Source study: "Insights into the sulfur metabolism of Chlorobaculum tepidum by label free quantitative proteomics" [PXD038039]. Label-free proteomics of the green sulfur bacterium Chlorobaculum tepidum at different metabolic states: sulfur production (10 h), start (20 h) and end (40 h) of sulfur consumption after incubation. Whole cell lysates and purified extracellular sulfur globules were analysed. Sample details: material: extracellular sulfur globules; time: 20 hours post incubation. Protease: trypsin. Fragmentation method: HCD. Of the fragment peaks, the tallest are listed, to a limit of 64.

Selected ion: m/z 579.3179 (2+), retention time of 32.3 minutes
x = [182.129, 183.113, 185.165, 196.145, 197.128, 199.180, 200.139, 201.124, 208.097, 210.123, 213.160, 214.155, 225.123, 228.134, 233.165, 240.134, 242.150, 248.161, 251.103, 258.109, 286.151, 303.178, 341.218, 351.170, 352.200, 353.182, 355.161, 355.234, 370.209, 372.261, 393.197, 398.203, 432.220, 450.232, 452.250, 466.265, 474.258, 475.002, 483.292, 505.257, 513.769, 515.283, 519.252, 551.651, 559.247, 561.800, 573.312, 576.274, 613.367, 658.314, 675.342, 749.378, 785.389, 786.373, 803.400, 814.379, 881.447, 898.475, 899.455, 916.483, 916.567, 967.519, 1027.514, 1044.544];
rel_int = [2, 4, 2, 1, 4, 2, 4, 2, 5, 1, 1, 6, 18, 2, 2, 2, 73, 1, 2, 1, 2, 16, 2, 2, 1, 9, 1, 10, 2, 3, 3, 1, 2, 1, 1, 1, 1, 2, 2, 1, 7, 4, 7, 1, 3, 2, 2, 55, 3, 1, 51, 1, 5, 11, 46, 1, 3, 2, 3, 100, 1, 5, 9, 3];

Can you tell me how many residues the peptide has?
10 residues in total.

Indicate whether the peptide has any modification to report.
Nope.

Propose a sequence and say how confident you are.
LQLQVGSEQR (0.99)

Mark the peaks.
[(200.14, "int QV-CO"), (214.16, "a2"), (225.12, "b2-NH3"), (228.13, "int QV"), (242.15, "b2"), (258.11, "int EQ"), (286.15, "y2-NH3"), (303.18, "y2"), (341.22, "int LQV"), (355.23, "b3"), (370.21, "int QLQ"), (393.20, "y7-H2O++"), (432.22, "y3"), (450.23, "y8-NH3++"), (466.27, "b4-NH3"), (483.29, "b4"), (513.77, "y9-H2O++"), (519.25, "y4"), (559.25, "y5-NH3"), (576.27, "y5"), (658.31, "y6-NH3"), (675.34, "y6"), (785.39, "y7-H2O"), (786.37, "y7-NH3"), (803.40, "y7"), (898.48, "y8-H2O"), (899.46, "y8-NH3"), (916.48, "y8"), (1027.51, "y9-NH3"), (1044.54, "y9")]